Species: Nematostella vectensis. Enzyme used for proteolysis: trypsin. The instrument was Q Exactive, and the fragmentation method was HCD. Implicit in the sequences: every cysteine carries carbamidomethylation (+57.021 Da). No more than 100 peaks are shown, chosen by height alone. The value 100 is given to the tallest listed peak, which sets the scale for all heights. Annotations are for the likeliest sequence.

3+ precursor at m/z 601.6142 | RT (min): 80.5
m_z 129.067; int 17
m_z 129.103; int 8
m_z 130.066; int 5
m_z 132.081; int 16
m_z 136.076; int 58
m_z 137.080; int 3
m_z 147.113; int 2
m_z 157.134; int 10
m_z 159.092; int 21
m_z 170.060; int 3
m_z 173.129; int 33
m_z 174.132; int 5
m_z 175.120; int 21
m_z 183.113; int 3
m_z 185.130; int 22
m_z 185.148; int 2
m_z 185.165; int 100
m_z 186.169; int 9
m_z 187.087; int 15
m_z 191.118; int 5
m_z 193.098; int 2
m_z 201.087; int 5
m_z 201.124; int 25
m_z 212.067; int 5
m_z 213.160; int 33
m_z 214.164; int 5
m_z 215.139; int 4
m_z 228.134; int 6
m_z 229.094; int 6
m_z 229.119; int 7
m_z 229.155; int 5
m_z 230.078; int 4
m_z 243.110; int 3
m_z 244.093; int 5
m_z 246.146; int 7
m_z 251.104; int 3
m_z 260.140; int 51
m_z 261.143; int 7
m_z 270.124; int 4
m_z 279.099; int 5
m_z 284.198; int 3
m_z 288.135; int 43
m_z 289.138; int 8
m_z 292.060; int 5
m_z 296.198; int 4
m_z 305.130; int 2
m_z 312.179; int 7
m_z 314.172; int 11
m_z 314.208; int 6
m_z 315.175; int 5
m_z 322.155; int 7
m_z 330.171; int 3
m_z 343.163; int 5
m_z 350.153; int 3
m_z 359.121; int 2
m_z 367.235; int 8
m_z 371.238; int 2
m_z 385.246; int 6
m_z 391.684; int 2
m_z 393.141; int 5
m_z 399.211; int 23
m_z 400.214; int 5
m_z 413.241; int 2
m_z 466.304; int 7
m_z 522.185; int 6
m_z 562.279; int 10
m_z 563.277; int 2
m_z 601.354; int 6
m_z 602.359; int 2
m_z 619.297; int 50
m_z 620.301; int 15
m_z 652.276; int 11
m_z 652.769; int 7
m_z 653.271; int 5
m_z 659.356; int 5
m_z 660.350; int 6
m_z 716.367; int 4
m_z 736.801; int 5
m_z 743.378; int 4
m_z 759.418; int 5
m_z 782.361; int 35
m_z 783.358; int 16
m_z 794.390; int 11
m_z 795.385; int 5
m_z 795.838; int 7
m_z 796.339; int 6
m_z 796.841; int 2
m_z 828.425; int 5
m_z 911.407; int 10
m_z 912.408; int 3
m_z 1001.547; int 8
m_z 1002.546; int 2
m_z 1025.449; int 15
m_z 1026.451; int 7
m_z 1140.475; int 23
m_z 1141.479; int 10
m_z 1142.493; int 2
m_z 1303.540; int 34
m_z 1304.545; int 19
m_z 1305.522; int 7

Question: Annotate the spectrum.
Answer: 175.120: y1, 312.179: y2, 399.211: y3, 562.279: y4, 619.297: y5, 782.361: y6, 391.684: y6(2+), 911.407: y7, 1025.449: y8, 1140.475: y9, 1303.540: y10, 652.276: y10(2+), 795.838: y12(2+), 213.160: b2, 314.208: b3, 736.801: y11-17(2+), 296.198: b3-18, 185.165: a2, 173.129: internal VT-28, 183.113: internal VT-18, 201.124: internal VT, 230.078: internal DN, 244.093: internal NE, 251.104: internal YS, 260.140: internal TW-28, 270.124: internal TW-18, 279.099: internal YD, 288.135: internal TW, 322.155: internal WY-28, 350.153: internal WY, 359.121: internal DNE, 393.141: internal YDN, 522.185: internal YDNE, 136.076: imm(Y), 159.092: imm(W), 137.080: imm(Y) iso1, 174.132: internal VT-28 iso1, 186.169: a2 iso1, 214.164: b2 iso1, 261.143: internal TW-28 iso1, 289.138: internal TW iso1, 400.214: y3 iso1, 563.277: y4 iso1, 620.301: y5 iso1, 783.358: y6 iso1, 796.339: y12(2+) iso1, 796.841: y12(2+) iso2, 912.408: y7 iso1, 1026.451: y8 iso1, 1141.479: y9 iso1, 1304.545: y10 iso1

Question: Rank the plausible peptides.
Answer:
#1 LVTWYDNEYGYSHR, high, 99%

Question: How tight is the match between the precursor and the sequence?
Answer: +8.2 ppm, based on a calculated m/z of 601.6093.

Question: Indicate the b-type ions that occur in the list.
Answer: b2 and b3.

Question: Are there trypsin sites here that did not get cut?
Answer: Missed sites: 0.